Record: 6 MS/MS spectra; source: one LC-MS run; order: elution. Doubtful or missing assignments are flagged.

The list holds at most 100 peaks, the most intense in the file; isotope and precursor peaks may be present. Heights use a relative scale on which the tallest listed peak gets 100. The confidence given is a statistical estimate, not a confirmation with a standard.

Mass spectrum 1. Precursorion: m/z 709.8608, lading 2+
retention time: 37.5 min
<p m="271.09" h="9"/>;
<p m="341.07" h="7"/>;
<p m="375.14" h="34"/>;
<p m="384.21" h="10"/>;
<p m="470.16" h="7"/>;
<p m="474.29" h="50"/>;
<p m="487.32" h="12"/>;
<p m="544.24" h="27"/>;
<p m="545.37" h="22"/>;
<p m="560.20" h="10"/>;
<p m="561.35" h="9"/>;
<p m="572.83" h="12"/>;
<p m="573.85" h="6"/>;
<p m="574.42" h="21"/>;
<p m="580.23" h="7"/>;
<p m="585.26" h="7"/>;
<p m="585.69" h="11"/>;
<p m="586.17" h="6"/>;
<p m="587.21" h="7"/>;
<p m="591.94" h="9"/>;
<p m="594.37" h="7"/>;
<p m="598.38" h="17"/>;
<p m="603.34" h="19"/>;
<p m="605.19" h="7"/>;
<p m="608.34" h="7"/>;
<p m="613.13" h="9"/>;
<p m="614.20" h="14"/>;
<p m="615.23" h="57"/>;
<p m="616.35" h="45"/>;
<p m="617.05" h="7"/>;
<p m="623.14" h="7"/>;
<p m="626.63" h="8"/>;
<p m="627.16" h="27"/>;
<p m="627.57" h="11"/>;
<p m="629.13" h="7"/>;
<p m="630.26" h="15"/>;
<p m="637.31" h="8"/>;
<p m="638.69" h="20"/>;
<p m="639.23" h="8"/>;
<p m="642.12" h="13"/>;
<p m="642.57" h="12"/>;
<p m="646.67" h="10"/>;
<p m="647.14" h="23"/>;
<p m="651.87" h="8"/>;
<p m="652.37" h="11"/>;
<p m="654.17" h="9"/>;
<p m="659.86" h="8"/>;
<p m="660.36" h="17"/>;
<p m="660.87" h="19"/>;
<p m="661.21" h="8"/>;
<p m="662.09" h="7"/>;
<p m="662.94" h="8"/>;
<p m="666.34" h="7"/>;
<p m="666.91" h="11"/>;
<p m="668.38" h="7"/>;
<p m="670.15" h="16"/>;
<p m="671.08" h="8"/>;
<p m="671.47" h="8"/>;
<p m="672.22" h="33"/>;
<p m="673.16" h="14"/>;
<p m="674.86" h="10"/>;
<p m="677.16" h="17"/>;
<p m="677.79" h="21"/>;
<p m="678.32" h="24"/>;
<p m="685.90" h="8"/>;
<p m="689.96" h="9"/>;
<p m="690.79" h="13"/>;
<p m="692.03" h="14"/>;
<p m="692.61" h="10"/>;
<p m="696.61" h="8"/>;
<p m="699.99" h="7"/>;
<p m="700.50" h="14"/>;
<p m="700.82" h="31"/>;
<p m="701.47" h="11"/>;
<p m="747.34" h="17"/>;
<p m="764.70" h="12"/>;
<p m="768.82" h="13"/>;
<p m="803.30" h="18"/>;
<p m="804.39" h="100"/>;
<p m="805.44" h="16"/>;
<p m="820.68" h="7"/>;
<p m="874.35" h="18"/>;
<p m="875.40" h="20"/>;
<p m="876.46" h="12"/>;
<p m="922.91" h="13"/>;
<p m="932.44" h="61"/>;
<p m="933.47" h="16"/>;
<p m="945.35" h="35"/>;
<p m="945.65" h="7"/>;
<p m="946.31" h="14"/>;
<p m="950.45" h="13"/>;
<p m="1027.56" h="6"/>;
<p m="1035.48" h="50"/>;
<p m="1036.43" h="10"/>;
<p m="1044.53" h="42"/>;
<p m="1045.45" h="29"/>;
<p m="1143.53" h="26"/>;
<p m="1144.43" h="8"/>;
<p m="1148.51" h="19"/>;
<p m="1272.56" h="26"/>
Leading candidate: AAQLCGAGMAAVVEK
Probability correct: 99%
Competing matches: none found
Observed mass: 1417.707 Da
Peak annotations:
m/z 271.09: b3
m/z 375.14: y3
m/z 384.21: b4
m/z 470.16: b5-NH3
m/z 474.29: y4
m/z 487.32: b5
m/z 544.24: b6
m/z 587.21: a7
m/z 615.23: b7
m/z 616.35: y6
m/z 654.17: b8-H2O
m/z 672.22: b8
m/z 673.16: b8+i
m/z 700.82: p-H2O^2
m/z 747.34: y7
m/z 803.30: b9
m/z 804.39: y8
m/z 805.44: y8+i
m/z 874.35: b10
m/z 875.40: y9
m/z 876.46: y9+i
m/z 932.44: y10
m/z 933.47: y10+i
m/z 945.35: b11
m/z 1027.56: b12-NH3
m/z 1035.48: y11
m/z 1036.43: y11+i
m/z 1044.53: b12
m/z 1045.45: b12+i
m/z 1143.53: b13
m/z 1144.43: b13+i
m/z 1148.51: y12
m/z 1272.56: b14

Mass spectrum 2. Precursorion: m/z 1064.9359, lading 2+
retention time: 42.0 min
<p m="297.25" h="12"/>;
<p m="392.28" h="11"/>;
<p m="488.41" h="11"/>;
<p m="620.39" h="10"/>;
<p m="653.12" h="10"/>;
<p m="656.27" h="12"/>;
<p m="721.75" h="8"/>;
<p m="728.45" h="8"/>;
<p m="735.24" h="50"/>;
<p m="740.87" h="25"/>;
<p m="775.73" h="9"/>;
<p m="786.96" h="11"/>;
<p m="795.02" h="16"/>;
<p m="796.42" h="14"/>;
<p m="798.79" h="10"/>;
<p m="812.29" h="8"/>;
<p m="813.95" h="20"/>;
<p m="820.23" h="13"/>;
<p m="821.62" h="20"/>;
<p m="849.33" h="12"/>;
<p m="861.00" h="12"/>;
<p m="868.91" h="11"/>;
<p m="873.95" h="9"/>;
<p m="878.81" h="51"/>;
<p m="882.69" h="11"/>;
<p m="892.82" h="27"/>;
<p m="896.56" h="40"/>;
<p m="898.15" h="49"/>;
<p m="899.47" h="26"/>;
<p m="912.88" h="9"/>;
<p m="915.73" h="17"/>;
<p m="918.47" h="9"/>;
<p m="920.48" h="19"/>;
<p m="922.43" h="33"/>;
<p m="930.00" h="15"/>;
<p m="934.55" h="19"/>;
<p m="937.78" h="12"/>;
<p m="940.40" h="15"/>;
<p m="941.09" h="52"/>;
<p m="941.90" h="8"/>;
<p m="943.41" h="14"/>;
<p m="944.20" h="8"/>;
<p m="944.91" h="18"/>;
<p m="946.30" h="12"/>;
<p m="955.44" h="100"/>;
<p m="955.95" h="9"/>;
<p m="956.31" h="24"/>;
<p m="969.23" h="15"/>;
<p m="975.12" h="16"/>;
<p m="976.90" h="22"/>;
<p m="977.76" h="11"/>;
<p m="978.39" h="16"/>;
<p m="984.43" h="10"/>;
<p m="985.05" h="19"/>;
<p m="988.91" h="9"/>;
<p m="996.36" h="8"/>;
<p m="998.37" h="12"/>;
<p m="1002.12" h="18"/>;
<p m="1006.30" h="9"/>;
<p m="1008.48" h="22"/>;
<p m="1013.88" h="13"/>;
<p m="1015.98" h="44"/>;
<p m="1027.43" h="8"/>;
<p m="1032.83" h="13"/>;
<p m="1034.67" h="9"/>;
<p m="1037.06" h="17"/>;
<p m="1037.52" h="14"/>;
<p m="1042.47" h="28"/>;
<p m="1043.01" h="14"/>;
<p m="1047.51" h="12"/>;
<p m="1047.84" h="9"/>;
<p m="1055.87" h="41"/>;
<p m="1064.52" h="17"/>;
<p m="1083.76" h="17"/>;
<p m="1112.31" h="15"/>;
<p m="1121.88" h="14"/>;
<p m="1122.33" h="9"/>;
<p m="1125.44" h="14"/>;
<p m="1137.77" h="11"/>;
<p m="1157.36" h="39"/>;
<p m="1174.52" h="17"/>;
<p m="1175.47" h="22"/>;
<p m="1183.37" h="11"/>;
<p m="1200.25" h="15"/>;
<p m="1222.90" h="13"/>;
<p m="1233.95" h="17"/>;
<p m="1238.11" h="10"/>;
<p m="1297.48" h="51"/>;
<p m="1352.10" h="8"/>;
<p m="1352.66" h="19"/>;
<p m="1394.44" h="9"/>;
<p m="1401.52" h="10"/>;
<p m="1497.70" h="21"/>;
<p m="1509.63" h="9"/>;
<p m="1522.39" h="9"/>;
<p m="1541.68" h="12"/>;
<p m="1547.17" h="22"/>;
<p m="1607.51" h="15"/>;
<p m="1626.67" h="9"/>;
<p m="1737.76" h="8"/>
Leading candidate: EDEEESLNEVGYDDIGGCR
Probability correct: 99%
Competing matches: none found
Observed mass: 2127.857 Da
Peak annotations:
m/z 392.28: y4
m/z 620.39: y6
m/z 735.24: y7
m/z 813.95: y15^2
m/z 878.81: y16^2
m/z 898.15: y8
m/z 946.30: b8
m/z 955.44: y9
m/z 1055.87: p-H2O^2
m/z 1157.36: b10-NH3
m/z 1174.52: b10
m/z 1183.37: y11
m/z 1297.48: y12
m/z 1394.44: b12
m/z 1497.70: y14
m/z 1509.63: b13
m/z 1607.51: b14-NH3
m/z 1626.67: y15
m/z 1737.76: b15 or y16-H2O

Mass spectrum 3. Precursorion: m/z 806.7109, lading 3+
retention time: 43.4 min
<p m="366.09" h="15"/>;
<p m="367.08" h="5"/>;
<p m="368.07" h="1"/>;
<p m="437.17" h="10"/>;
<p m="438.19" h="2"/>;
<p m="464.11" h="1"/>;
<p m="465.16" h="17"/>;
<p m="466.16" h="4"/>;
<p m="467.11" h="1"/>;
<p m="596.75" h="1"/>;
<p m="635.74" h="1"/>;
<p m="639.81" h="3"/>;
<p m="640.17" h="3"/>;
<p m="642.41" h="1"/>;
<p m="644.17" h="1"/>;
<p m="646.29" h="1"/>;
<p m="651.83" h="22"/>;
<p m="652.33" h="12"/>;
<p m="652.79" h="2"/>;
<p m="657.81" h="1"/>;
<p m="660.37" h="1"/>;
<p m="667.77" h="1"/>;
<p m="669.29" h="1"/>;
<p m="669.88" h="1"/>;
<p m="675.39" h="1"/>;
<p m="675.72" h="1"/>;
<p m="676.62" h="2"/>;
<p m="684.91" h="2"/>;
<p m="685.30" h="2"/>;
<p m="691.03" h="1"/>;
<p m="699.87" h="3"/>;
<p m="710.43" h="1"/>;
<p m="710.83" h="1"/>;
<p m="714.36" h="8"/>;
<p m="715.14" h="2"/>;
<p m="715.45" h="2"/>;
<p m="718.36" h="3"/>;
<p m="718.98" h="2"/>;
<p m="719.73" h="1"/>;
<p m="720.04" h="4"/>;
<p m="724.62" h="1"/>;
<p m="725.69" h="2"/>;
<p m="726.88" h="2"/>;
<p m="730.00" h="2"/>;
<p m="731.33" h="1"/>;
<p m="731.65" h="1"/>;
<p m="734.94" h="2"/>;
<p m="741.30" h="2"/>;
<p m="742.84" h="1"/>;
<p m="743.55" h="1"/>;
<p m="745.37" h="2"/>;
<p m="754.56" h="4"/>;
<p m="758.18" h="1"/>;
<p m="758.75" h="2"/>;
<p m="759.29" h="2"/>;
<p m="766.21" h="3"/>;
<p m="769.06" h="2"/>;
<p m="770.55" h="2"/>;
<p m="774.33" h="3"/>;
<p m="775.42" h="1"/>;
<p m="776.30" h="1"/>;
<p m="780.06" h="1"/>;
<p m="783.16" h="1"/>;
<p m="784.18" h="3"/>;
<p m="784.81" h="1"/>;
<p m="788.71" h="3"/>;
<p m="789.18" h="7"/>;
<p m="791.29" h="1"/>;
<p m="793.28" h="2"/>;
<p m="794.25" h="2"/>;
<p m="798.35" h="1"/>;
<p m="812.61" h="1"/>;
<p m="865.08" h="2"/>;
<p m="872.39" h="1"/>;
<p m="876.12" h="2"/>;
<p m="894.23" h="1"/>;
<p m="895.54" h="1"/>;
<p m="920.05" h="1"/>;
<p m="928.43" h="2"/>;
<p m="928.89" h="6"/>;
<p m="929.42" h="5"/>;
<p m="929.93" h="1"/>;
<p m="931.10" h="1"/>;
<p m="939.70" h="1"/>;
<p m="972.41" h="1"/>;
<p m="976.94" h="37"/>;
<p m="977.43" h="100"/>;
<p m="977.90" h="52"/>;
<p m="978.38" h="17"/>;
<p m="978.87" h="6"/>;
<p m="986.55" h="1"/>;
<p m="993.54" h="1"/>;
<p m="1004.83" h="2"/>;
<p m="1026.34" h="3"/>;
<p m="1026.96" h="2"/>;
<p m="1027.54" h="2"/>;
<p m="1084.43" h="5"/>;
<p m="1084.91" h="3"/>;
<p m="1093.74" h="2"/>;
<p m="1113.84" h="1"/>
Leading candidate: no confident match
Observed mass: 2417.111 Da

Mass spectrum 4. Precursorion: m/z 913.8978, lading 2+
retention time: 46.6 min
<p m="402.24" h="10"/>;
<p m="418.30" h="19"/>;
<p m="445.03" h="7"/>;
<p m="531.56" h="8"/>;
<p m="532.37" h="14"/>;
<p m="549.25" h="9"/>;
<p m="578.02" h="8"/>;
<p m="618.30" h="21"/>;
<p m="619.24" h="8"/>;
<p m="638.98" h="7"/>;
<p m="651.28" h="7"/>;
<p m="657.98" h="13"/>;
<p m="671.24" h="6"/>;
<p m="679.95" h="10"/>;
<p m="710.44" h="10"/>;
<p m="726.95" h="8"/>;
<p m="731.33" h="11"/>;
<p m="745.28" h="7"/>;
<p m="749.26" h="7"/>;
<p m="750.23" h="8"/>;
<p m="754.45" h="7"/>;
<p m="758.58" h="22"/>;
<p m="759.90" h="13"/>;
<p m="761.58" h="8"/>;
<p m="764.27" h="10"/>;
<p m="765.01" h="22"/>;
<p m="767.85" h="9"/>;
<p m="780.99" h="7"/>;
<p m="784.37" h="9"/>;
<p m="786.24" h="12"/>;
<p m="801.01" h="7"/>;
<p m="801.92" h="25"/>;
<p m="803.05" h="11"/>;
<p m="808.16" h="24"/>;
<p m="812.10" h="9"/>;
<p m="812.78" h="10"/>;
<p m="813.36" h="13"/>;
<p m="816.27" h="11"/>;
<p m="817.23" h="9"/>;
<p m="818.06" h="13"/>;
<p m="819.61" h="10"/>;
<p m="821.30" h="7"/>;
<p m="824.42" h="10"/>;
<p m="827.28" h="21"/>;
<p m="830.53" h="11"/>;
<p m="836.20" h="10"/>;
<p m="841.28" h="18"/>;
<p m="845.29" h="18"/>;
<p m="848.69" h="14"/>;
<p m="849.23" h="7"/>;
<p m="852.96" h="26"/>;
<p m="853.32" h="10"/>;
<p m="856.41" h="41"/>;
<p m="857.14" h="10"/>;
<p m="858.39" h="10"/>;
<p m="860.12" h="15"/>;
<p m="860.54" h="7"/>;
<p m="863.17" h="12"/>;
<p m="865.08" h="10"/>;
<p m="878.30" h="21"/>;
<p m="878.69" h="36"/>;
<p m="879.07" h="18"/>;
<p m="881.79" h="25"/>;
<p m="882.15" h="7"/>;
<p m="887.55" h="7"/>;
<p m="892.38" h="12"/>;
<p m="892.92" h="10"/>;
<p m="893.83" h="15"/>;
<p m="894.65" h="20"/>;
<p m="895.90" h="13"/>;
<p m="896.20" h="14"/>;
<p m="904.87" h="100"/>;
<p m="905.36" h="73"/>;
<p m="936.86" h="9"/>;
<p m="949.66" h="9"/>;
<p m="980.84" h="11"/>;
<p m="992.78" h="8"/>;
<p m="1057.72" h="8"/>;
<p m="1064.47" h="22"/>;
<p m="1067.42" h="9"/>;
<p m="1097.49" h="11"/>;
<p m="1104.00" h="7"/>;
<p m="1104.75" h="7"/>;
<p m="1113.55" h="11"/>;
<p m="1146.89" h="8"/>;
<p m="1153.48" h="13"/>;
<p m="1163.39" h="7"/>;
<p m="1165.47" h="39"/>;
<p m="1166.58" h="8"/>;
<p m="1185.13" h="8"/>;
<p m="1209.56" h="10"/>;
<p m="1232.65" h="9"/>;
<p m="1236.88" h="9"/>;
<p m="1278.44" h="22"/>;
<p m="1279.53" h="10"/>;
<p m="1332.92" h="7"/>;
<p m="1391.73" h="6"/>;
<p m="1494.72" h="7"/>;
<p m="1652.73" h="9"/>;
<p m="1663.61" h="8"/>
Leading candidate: GQM[Oxidation]SEITDDCLSLQDR
Probability correct: 99%
Competing matches: none found
Observed mass: 1825.781 Da
Peak annotations:
m/z 418.30: y3
m/z 549.25: b5
m/z 618.30: y5
m/z 619.24: y5+i
m/z 731.33: y6
m/z 745.28: b7-H2O
m/z 821.30: y14^2
m/z 878.30: b8
m/z 904.87: p-H2O^2
m/z 1064.47: y9
m/z 1165.47: y10
m/z 1166.58: y10+i
m/z 1209.56: b11
m/z 1278.44: b12-H2O or y11
m/z 1494.72: y13
m/z 1652.73: b15

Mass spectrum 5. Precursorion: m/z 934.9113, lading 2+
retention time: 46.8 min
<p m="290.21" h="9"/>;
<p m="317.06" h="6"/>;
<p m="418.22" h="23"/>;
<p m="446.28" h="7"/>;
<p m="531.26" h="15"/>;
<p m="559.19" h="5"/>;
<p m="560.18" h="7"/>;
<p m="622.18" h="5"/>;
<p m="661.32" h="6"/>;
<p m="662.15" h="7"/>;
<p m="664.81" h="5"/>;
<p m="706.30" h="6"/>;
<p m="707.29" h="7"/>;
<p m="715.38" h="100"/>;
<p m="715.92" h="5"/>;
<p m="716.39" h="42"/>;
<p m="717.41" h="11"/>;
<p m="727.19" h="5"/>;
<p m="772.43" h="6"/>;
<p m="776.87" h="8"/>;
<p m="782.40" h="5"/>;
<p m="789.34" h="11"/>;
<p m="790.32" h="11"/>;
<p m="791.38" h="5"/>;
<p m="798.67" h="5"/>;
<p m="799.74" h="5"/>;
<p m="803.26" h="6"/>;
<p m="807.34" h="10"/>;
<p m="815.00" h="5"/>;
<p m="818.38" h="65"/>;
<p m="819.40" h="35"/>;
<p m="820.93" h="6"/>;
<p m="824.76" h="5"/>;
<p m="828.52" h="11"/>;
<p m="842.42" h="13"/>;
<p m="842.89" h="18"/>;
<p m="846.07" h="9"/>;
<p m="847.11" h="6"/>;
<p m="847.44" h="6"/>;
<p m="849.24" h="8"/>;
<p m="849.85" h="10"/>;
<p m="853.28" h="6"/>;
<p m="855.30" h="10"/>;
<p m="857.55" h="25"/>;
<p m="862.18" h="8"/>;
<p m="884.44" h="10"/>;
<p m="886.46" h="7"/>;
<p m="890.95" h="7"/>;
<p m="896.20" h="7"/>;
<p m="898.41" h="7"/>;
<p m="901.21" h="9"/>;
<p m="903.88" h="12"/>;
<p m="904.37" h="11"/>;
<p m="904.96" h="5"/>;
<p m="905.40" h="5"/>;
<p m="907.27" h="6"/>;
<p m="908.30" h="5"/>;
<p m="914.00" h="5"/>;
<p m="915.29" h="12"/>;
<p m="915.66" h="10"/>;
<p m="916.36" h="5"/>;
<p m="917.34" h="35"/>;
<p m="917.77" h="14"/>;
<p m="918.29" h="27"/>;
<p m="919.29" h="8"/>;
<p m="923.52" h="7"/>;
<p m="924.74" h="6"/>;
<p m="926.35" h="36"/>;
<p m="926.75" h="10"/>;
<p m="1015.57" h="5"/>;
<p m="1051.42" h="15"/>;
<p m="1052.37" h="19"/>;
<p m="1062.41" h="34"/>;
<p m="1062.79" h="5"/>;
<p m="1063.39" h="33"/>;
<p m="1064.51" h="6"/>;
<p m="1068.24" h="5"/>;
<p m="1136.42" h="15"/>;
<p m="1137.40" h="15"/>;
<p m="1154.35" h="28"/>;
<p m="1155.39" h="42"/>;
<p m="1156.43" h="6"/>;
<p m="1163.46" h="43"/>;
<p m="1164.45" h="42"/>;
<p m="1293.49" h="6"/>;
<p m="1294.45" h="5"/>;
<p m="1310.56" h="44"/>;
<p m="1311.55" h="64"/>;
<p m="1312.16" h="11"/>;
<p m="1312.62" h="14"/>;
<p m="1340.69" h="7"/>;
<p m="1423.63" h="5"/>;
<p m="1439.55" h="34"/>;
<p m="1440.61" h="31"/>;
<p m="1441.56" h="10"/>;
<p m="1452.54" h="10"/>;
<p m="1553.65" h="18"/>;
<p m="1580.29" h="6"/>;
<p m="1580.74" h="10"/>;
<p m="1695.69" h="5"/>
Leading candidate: GQMIEFTEDCPSLQDR
Probability correct: 99%
Competing matches: none found
Observed mass: 1867.808 Da
Peak annotations:
m/z 290.21: y2
m/z 317.06: b3
m/z 418.22: y3
m/z 531.26: y4
m/z 559.19: b5
m/z 706.30: b6
m/z 715.38: y6
m/z 776.87: y13^2
m/z 789.34: b7-H2O
m/z 790.32: b7-NH3
m/z 791.38: b7-NH3+i
m/z 807.34: b7
m/z 818.38: y7
m/z 819.40: y7+i
m/z 842.42: y14^2
m/z 915.29: y8-H2O
m/z 926.35: p-H2O^2
m/z 1051.42: b9
m/z 1062.41: y9
m/z 1136.42: b10-H2O
m/z 1154.35: b10
m/z 1163.46: y10
m/z 1293.49: y11-NH3
m/z 1294.45: y11-NH3+i
m/z 1310.56: y11
m/z 1423.63: a13
m/z 1439.55: y12
m/z 1440.61: y12+i

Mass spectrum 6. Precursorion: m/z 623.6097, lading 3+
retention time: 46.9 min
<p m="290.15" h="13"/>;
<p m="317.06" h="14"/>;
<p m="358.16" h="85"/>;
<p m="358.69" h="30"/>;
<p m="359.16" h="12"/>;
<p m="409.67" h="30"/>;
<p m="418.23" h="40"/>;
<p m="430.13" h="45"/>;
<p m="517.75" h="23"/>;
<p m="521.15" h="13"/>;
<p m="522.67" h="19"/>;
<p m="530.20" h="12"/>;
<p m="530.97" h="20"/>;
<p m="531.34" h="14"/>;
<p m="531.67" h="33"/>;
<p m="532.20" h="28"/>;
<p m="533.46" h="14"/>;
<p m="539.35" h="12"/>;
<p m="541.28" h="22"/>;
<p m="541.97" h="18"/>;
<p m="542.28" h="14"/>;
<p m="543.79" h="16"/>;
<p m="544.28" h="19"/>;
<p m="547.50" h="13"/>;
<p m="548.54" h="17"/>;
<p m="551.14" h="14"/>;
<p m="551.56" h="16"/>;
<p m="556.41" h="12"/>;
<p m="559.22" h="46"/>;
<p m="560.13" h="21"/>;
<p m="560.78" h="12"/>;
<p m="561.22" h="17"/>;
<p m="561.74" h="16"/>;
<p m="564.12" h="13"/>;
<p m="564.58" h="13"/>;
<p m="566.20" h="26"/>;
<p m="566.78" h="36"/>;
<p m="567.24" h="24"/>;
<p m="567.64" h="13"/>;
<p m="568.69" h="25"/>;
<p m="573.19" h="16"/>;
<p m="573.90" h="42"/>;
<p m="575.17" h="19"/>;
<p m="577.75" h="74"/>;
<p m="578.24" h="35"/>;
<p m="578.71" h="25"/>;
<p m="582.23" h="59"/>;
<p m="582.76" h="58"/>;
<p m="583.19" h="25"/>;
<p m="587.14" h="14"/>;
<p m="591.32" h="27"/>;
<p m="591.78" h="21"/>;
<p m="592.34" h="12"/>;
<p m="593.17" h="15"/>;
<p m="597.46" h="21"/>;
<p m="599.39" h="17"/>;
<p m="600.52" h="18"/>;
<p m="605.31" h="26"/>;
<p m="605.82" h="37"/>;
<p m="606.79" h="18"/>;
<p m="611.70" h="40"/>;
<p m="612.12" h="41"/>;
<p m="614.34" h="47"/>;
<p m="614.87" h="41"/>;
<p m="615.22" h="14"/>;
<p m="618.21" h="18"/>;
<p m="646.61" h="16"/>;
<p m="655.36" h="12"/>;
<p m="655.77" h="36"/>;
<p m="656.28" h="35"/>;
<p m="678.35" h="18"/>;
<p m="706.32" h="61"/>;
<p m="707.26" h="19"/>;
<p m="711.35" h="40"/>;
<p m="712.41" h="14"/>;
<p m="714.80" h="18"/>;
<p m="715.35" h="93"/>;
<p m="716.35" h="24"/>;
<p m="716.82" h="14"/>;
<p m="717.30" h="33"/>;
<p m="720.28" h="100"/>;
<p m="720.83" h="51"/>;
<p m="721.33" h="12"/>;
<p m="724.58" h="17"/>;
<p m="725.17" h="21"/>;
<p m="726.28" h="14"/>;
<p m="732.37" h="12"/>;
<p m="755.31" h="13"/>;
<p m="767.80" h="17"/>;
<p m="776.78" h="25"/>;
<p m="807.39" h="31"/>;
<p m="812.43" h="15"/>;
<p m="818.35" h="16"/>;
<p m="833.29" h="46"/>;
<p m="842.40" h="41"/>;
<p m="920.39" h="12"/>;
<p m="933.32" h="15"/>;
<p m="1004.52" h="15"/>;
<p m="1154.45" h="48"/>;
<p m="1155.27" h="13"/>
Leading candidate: GQMIEFTEDCPSLQDR
Probability correct: 99%
Competing matches: none found
Observed mass: 1867.807 Da
Peak annotations:
m/z 290.15: y2
m/z 317.06: b3
m/z 358.16: y6^2
m/z 409.67: y7^2
m/z 418.23: y3
m/z 430.13: b4
m/z 531.34: y4
m/z 531.67: y9^2
m/z 541.28: b5-H2O
m/z 559.22: b5
m/z 560.13: b5+i
m/z 577.75: b10^2
m/z 582.23: y10^2
m/z 655.77: y11^2
m/z 678.35: a6
m/z 706.32: b6
m/z 707.26: b6+i
m/z 715.35: y6
m/z 716.35: y6+i
m/z 717.30: b13-H2O^2
m/z 720.28: y12^2
m/z 776.78: y13^2
m/z 807.39: b7
m/z 818.35: y7
m/z 842.40: y14^2
m/z 933.32: y8
m/z 1154.45: b10
m/z 1155.27: b10+i

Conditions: Sample organism: Mus musculus. Sample details: material: retina. Protease: trypsin. Instrument: Orbitrap Eclipse (fragmentation by CID). Expect fragment mass errors of up to 0.5 m/z.